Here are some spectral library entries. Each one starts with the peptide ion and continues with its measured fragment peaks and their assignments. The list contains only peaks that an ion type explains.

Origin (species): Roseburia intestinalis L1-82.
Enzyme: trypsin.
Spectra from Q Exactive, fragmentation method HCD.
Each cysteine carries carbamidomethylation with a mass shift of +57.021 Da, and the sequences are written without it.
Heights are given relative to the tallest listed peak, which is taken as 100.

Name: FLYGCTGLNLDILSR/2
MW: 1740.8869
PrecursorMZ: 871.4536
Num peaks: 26
120.0809 100 imm(F)
133.0430 20 imm(C(cam))
136.0756 73 imm(Y)
171.1126 8 internal GL
175.1188 31 y1
200.1392 10 internal LN-CO
201.1231 13 internal LS
221.0919 11 internal YG
228.1341 12 internal LN
233.1646 92 a2
249.1593 13 internal LY-CO
261.1595 57 b2
262.1506 18 y2
277.1541 13 internal LY
375.2346 23 y3
381.1222 13 internal YGC
488.3187 41 y4
603.3467 19 y5
716.4298 14 y6
830.4722 42 y7
943.5569 14 y8
1000.5770 59 y9
1101.6261 51 y10
1261.6566 20 y11
1318.6779 73 y12
1481.7413 38 y13
Match probability: 99%

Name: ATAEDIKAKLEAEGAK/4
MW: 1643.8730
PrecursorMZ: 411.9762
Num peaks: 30
129.1023 100 y1-H2O
130.0863 17 y1-NH3
145.0971 80 a2
147.1127 26 y1
155.0814 29 b2-H2O
173.0920 71 b2
183.0763 9 internal AE-H2O
200.1391 9 y2-H2O
201.0868 28 internal AE
201.1233 19 y2-NH3
218.1504 7 y2
242.1857 8 internal IK
245.0767 15 internal ED
275.1710 23 y3
316.1137 19 internal AED
386.5674 9 y11+++
404.2140 9 y4
458.7586 9 y9++
475.2515 23 y5
491.6033 18 y14+++
522.8066 37 y10++
579.3486 22 y11++
604.2941 19 y6
636.8613 26 y12++
692.3773 14 y13-H2O++
701.3823 30 y13++
717.3775 21 y7
736.8998 10 y14++
845.4727 17 y8
916.5084 28 y9
Match probability: 99%

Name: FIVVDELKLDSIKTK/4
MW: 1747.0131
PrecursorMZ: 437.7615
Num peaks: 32
129.1022 71 y1-H2O
130.0862 7 y1-NH3
147.1126 14 y1
171.1490 70 internal VV-CO
185.1647 20 internal IV-CO
187.1075 7 internal VD-CO
199.1439 14 internal VV
213.1596 6 internal IV
215.1023 10 internal VD
217.0817 9 internal DE-CO
230.1499 12 y2-H2O
233.1646 100 a2
242.1860 13 internal LK
245.0764 27 internal DE
248.1602 27 y2
261.1592 18 b2
344.1444 15 internal VDE
358.1601 8 internal DEL
376.2550 17 y3
457.2291 6 internal VDEL
466.7924 8 y8++
523.3344 9 y9++
576.3705 12 y5
578.8502 11 y10-H2O++
587.8553 7 y10++
636.8609 6 y11-NH3++
645.3688 46 y11++
691.3972 14 y6
694.9027 34 y12++
804.4821 24 y7
932.5756 12 y8
1045.6602 5 y9
Match probability: 99%

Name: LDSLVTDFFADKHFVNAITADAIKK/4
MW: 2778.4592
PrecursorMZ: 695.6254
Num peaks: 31
197.1284 12 internal IT-H2O
201.1232 100 a2
203.0661 11 internal DS
213.1595 15 internal LV
215.1389 8 internal IT
217.0817 16 internal TD
229.1181 72 b2
275.2077 33 y2
288.1187 7 internal TAD
298.1394 62 b3-H2O
300.1917 10 internal SLV
316.1499 64 b3
359.1555 15 internal TADA
364.1496 9 internal TDF
401.2390 8 a4
415.2184 13 internal DSLV
429.2346 8 b4
459.3285 20 y4
645.3927 15 y6
714.4023 8 y13++
746.4400 57 y7
859.5243 15 y8
930.5608 8 y9
945.0177 8 y17++
1018.5513 11 y18++
1044.6019 26 y10
1076.0620 9 y19++
1076.5669 15 y19++ isotope
1126.5881 15 y20++
1127.0918 26 y20++ isotope
1143.6766 16 y11
Match probability: 99%

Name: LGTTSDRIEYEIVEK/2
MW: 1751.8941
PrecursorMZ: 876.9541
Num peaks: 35
129.1023 37 y1-H2O
130.0863 29 y1-NH3
136.0756 12 imm(Y)
147.1127 47 y1
171.1125 5 b2
201.1235 6 internal VE-CO
229.1187 6 internal VE
258.1445 67 y2-H2O
272.1605 5 b3
276.1551 56 y2
293.1134 6 internal EY
375.2235 42 y3
488.3077 15 y4
568.7838 5 b10++
617.3503 5 y5
624.2977 11 b11-H2O++
624.7993 12 b11-H2O++ isotope
633.3038 31 b11++
689.8448 7 b12++
731.3685 6 b7
780.4125 5 y6
867.9504 7 prec-H2O++
973.4951 20 b9
1136.5620 12 b10
1178.6328 6 y9
1237.6094 10 a11
1265.6014 100 b11
1350.6920 11 a12
1351.6936 11 a12 isotope
1378.6847 57 b12
1449.7587 25 a13
1477.7535 41 b13
1578.8027 5 a14
1579.8062 6 a14 isotope
1606.7959 23 b14
Match probability: 99%